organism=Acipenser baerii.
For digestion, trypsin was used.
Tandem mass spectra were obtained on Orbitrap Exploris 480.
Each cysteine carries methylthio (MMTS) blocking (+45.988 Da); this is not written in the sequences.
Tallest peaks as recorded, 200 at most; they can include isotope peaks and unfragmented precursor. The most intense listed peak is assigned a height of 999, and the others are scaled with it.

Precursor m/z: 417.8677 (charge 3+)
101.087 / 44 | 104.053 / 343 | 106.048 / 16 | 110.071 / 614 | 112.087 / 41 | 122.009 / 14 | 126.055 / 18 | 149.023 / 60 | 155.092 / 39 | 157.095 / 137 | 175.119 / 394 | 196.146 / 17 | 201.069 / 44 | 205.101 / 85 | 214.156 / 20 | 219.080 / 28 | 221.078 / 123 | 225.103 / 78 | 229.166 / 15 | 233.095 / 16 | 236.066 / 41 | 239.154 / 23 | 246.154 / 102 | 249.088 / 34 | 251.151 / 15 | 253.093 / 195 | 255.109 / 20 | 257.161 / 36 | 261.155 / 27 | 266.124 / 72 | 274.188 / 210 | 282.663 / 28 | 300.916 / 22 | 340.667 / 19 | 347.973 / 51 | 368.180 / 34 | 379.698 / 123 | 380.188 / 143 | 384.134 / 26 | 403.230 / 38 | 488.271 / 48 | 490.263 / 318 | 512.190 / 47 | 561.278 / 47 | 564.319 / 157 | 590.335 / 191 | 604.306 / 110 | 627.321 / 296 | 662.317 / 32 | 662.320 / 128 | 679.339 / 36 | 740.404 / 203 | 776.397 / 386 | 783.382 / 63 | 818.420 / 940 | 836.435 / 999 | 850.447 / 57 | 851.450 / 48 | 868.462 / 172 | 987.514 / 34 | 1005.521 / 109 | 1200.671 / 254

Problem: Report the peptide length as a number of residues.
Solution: Residues: 10.

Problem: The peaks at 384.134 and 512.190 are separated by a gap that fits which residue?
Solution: Difference 128.056, in line with glutamine (Q) (residue mass 128.059).

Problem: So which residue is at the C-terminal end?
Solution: R, arginine.

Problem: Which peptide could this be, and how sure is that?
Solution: MDHQLHSEVR
Reliability: 0.99

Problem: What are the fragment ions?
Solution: {"104.053": "imm(M)", "110.071": "imm(H)", "112.087": "imm(R-NH3)", "175.119": "y1", "219.080": "a2", "257.161": "y2-NH3", "274.188": "y2", "384.134": "b3", "403.230": "y3", "490.263": "y4", "512.190": "b4", "627.321": "y5", "740.404": "y6", "850.447": "y7-H2O", "851.450": "y7-H2O 13C", "868.462": "y7", "987.514": "y8-H2O", "1005.521": "y8"}

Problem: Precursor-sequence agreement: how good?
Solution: Using the theoretical m/z of 417.8681, one obtains an error of -1.1 ppm.

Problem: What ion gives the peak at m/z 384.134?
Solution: The m/z 384.134 peak is b3, meaning the first 3 residues (MDH), charge 1+.

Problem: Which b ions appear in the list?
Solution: b3 and b4.

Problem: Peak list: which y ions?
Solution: y1, y2, y3, y4, y5, y6, y7 and y8.